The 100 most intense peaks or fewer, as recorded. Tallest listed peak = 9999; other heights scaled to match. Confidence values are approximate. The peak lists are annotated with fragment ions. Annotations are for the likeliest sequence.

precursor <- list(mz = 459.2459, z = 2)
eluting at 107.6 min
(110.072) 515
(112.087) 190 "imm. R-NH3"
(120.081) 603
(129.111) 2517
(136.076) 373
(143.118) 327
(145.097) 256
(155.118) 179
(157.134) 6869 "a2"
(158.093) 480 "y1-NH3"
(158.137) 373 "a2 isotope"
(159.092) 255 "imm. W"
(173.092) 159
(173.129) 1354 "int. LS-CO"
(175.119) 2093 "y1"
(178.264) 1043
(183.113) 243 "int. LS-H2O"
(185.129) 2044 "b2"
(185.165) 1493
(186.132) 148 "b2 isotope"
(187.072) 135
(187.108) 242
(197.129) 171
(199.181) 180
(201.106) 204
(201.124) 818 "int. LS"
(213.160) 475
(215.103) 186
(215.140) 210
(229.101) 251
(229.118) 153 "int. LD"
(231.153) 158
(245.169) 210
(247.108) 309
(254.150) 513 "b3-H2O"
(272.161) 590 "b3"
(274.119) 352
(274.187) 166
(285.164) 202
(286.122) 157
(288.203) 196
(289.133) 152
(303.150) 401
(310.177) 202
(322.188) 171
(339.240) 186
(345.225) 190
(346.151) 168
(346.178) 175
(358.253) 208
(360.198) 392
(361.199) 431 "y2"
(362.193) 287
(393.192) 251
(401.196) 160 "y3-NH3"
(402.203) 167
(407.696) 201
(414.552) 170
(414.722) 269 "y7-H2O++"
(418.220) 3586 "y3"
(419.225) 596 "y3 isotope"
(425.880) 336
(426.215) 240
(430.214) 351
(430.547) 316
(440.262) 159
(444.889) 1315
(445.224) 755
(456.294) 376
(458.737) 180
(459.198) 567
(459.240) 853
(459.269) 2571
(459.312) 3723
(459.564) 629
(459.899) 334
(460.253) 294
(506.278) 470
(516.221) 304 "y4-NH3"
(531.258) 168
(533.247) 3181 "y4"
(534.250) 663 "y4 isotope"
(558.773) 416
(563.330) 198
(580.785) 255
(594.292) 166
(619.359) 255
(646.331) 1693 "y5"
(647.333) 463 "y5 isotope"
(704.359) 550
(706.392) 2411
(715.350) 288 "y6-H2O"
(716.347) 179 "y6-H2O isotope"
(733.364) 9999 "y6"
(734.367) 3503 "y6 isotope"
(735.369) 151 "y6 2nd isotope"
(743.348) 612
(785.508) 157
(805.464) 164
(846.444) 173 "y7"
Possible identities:
#1 ALSLDGWR (65%)
#2 ALSIDGWR (30%)

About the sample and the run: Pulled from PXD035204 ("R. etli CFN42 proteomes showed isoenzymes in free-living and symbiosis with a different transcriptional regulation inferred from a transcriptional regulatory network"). Organism: Rhizobium etli CFN 42. Experimental condition: strain: CFN42; material: free-living cells; setting: free-living culture; time: 6 h growth; medium: minimal medium with ammonium chloride and succinate. Digestion of the proteins employed trypsin. How were the spectra acquired? On LTQ, using HCD.